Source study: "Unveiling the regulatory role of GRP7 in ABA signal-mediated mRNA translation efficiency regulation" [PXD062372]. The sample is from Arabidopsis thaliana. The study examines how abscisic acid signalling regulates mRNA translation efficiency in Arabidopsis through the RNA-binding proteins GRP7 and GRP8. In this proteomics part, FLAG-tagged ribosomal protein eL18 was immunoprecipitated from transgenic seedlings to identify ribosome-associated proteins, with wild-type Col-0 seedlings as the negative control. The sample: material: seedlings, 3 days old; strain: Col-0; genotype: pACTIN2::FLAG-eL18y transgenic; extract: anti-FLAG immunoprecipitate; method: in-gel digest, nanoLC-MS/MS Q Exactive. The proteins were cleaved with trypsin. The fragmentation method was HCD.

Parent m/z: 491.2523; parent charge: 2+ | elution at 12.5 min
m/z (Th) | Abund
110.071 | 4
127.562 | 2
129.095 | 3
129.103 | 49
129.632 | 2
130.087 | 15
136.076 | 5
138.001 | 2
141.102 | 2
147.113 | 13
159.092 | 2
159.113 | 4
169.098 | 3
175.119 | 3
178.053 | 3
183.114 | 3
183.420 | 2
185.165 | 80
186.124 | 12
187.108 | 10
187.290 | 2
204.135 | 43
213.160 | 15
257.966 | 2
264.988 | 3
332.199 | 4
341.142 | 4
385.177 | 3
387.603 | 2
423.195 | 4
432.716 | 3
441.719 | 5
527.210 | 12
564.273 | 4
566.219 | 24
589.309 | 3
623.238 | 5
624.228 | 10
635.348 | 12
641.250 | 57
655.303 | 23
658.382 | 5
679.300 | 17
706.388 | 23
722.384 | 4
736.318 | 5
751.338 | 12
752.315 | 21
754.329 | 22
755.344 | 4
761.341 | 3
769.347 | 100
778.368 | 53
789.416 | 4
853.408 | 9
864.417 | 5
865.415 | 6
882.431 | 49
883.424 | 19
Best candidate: VLNTNVDGK with a sodium ion in place of a proton (+21.982 Da) (unlocalised) 0.90
Precursor neutral mass: 980.490 Da
Peak identities:
147.113 → y1
204.135 → y2
341.142 → y3
655.303 → y6
769.347 → y7
385.177 → y7^2+
882.431 → y8
441.719 → y8^2+
213.160 → b2
778.368 → b7
129.103 → y1-H2O
130.087 → y1-NH3
186.124 → y2-H2O
187.108 → y2-NH3
751.338 → y7-H2O
752.315 → y7-NH3
864.417 → y8-H2O
432.716 → y8-H2O^2+
761.341 → b7-NH3
185.165 → a2